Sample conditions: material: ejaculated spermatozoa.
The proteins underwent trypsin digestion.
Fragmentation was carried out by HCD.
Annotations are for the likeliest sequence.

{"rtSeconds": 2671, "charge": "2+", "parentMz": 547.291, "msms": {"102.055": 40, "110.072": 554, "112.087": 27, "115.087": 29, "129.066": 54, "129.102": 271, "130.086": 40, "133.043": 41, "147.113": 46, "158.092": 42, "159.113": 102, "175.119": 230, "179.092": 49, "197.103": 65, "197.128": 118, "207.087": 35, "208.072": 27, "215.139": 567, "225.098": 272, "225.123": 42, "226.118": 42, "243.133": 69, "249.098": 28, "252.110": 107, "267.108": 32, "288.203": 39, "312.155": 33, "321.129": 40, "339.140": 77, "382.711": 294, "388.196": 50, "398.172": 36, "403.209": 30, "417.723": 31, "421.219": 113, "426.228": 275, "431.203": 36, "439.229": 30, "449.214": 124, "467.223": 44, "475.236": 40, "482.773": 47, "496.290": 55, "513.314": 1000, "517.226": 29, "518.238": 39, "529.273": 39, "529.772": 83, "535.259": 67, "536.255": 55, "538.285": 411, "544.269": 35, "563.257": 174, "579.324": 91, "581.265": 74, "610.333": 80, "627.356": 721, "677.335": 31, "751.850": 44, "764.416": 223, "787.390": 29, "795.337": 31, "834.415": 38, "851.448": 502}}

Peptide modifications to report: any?
No, none to report.

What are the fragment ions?
513.314 y4, 627.356 y5, 215.139 a2, 110.072 imm. H, 851.448 y7, 538.285 prec-H2O++, 382.711 y6++, 426.228 y7++, 225.098 internal SH, 175.119 y1, 764.416 y6, 563.257 b5-H2O, 449.214 b4-H2O, 252.110 internal HN, 610.333 y5-NH3, 339.140 internal SHN, 581.265 b5, 243.133 b2, 197.103 internal SH-CO, 496.290 y4-NH3, 482.773 y8++, 467.223 b4, 225.123 b2-H2O, 158.092 y1-NH3, 226.118 internal PQ, 102.055 a1, 321.129 internal SHN-H2O, 288.203 y2, 834.415 y7-NH3, 207.087 internal SH-H2O, 312.155 b3-H2O, 439.229 a4, 112.087 imm. R-NH3

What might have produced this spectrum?
EISHNPQIR (99%)

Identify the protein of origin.
Outer dynein arm-docking complex subunit 2 (ODAD2, Q5T2S8), residues 520 to 528.

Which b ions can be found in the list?
b2, b4 and b5.

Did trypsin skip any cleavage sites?
None were missed.